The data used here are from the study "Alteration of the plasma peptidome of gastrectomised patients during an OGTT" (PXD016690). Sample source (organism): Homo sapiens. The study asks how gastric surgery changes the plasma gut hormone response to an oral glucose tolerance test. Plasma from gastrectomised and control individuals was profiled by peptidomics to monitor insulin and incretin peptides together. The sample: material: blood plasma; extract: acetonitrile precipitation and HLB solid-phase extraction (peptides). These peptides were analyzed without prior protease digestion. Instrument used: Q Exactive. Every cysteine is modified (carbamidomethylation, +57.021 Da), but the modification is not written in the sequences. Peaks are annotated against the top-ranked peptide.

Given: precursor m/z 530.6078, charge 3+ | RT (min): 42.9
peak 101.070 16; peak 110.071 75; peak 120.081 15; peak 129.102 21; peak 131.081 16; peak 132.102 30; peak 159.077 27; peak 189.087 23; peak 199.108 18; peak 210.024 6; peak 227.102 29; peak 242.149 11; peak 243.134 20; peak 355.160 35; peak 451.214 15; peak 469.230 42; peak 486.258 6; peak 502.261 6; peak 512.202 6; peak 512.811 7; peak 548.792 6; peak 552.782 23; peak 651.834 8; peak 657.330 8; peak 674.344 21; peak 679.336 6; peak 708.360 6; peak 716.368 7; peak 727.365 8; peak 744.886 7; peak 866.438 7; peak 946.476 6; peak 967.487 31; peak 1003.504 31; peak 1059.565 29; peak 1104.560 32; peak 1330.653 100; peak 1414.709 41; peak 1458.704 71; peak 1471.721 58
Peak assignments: 132.10 [y_1]; 486.26 [y_4]; 716.37 [y_11^2+]; 744.89 [y_12^2+]; 159.08 [b_2]; 967.49 [b_8]; 1104.56 [b_9]; 552.78 [b_9^2+]; 1330.65 [b_11]; 1458.70 [b_12]; 242.15 [y_2-18]; 243.13 [y_2-17]; 469.23 [y_4-17]; 866.44 [y_7-17]; 1414.71 [y_11-17]; 1471.72 [y_12-17]; 131.08 [a_2]; 199.11 [internal-PE-28]; 227.10 [internal-PE]; 355.16 [internal-PEQ]; 101.07 [imm. Q]; 110.07 [imm. H]; 120.08 [imm. F]
Best candidate: TGTYRQLFHPEQL (0.99)
Measured neutral mass: 1588.802 Da